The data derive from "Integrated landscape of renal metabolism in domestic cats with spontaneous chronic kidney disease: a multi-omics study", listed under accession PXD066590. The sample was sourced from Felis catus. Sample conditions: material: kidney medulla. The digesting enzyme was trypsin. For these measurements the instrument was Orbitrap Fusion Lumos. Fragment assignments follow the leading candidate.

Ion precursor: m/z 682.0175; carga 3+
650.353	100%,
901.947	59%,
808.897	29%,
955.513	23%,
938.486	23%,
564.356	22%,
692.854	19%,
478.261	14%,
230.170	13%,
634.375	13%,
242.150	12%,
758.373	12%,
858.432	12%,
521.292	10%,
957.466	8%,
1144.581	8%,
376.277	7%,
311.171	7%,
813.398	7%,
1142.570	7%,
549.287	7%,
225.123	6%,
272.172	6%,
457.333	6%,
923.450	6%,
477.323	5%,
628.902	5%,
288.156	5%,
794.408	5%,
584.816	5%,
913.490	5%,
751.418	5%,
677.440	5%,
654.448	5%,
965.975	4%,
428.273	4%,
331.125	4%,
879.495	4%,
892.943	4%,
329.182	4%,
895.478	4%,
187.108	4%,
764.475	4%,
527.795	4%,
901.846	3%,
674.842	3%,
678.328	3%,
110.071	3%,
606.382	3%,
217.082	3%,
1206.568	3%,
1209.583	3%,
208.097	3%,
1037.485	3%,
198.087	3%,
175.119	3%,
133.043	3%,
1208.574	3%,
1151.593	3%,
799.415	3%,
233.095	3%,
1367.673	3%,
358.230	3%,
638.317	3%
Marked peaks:
175.119 y1 +R
272.172 y2 +P
428.273 y3 +R
955.513 y8
478.261 y8++
527.795 y9++ +V
584.816 y10++ +N
692.854 y12++ +SE
758.373 y13++ +M
808.897 y14++ +T
858.432 y15++ +V
901.947 y16++ +S
965.975 y17++ +Q
242.150 b2 +IQ
329.182 b3 +S
938.486 y8-NH3
1151.593 y10-NH3
1367.673 y12-NH3
892.943 y16-H2O++
957.466 y17-NH3++
225.123 b2-NH3
311.171 b3-H2O
187.108 internal-SV
217.082 internal-SE
233.095 internal-TM
288.156 internal-SVT
331.125 internal-SEN
Proposed sequence: IQSVTMSENVPAMVERPR (0.99)
Elemental formula: C85H146N26O28S2; Calculated mass: 2043.0241 Da; Precursor mass error: +3.2 ppm; Explained intensity: 49%; Bond coverage: 12 of 17; Protein: Pregnancy zone protein-like (PZP, A0ABI7YCX2); Location: 717-734; Taxon: Felis catus; Observed mass: 2043.031 Da